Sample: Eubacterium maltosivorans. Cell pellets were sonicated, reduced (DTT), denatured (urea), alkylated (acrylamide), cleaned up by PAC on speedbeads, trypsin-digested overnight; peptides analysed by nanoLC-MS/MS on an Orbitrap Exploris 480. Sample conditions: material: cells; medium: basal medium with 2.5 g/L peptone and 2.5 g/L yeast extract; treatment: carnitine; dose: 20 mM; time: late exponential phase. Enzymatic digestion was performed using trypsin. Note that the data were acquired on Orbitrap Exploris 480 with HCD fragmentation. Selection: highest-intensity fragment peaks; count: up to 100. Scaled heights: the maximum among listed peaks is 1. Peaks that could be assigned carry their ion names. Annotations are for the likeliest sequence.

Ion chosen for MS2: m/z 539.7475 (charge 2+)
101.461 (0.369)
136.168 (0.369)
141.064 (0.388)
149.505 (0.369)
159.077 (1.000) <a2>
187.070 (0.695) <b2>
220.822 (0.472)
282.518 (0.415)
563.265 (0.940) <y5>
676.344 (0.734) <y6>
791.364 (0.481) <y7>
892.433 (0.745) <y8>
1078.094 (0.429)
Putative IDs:
  GETDLSAEEK - 90%
Modifications: none | Theoretical neutral mass: 1077.4826 Da | Matched intensity: 62% | Protein match: DNA-directed RNA polymerase subunit beta (rpoB, A0A4P9C8F8) | Organism: Eubacterium maltosivorans